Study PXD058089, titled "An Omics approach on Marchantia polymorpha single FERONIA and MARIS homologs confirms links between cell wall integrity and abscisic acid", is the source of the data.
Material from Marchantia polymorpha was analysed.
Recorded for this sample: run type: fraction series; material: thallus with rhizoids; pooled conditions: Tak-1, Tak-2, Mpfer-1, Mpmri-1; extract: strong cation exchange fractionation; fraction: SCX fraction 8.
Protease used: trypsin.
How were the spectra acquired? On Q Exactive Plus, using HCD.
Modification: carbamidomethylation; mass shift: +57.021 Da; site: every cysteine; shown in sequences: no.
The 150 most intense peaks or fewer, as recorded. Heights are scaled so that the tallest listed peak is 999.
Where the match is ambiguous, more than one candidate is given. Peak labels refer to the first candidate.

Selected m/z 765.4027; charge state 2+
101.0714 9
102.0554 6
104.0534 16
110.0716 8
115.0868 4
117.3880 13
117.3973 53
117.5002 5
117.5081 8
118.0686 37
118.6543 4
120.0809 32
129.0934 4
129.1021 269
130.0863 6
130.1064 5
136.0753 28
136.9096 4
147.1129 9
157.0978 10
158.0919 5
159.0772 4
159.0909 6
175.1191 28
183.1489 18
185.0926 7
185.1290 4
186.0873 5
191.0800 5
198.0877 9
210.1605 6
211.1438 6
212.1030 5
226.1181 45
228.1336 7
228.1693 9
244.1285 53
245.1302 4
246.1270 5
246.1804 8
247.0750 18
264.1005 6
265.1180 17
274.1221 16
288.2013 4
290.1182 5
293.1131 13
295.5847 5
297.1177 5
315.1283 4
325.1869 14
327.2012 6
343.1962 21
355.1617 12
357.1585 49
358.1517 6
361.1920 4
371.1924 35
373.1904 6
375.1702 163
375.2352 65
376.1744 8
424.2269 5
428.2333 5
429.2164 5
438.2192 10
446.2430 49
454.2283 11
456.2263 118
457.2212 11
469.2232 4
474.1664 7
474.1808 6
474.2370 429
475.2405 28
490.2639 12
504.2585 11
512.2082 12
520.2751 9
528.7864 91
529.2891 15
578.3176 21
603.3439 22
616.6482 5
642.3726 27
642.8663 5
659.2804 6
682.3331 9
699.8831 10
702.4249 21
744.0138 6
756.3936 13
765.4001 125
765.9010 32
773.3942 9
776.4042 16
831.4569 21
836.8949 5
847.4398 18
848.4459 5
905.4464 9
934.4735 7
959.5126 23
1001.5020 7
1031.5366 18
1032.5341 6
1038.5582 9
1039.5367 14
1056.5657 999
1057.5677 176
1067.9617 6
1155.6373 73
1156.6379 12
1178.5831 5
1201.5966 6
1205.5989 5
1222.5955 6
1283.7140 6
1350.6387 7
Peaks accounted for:
ion	m/z
y1 +R	175.1191
y2 +I	288.2013
y3 +S	375.2352
y4 +D	490.2639
y5 +I	603.3439
y6 +V	702.4249
y7 +E	831.4569
y8 +Q	959.5126
y9 +P	1056.5657
y9(2+)	528.7864
y10 +V	1155.6373
y10(2+)	578.3176
y11 +K	1283.7140
y11(2+)	642.3726
y12(2+) +D	699.8831
b2 +MD	247.0750
b3 +K	375.1702
b4 +V	474.2370
y1-NH3	158.0919
y6-NH3(2+)	343.1962
y9-H2O	1038.5582
y9-NH3	1039.5367
y9-NH3(2+)	520.2751
b3-H2O	357.1585
b4-H2O	456.2263
b6-NH3	682.3331
a4	446.2430
parent-H2O(2+)	756.3936
parent(2+)	765.4001
internal-PQ	226.1181
internal-KV	228.1693
internal-DK	244.1285
internal-VPQ	325.1869
internal-PQE	355.1617
internal-VPQE	454.2283
immonium Q	101.0714
immonium E	102.0554
immonium M	104.0534
internal-DK+i	245.1302
b3+i	376.1744
b4+i	475.2405
y9(2+)+i	529.2891
parent(2+)+i	765.9010
y9+i	1057.5677
y10+i	1156.6379
Shortlist: {"MDKVPQEVIDSIR": "secure, 99%"}
Cleavages seen: 12 of 12 | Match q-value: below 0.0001 | Protein: Isopropylmalate dehydrogenase-like domain-containing protein (AXG93_1913s1520, A0A176WIK8) | Species: Marchantia polymorpha | Order not shown by the fragments: none